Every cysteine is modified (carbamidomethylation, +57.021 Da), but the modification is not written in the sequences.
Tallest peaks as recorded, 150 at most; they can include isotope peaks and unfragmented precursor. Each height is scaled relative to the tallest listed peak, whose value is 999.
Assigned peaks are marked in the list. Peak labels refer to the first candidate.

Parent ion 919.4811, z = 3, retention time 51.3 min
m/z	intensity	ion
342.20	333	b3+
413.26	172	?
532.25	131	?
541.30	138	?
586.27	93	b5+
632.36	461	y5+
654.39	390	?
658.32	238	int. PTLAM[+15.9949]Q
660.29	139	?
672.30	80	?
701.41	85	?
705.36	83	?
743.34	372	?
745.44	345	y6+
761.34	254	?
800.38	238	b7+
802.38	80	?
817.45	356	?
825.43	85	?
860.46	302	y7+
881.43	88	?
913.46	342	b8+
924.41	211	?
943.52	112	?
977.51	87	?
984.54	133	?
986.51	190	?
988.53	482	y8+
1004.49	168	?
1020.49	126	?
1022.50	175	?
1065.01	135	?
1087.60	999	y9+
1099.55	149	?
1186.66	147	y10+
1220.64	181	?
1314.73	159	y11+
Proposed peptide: LVEDEVDIPTLAM[+15.9949]QVVQDLPNVFR
Certainty: probable
Modified residues: oxidation on M13
Mass error: +4.1 ppm
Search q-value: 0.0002
Order not fixed by the main ion series: L1-E3, D4-E5, V6-D7, P9-M13, P20-R24

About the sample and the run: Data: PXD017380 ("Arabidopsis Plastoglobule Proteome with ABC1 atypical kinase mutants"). The origin of the sample is Arabidopsis thaliana. Recorded for this sample: strain: Col-0; time: 2.5 weeks growth; medium: soil, 16 hour photoperiod. Digestion protease: trypsin. For these measurements the instrument was Q Exactive.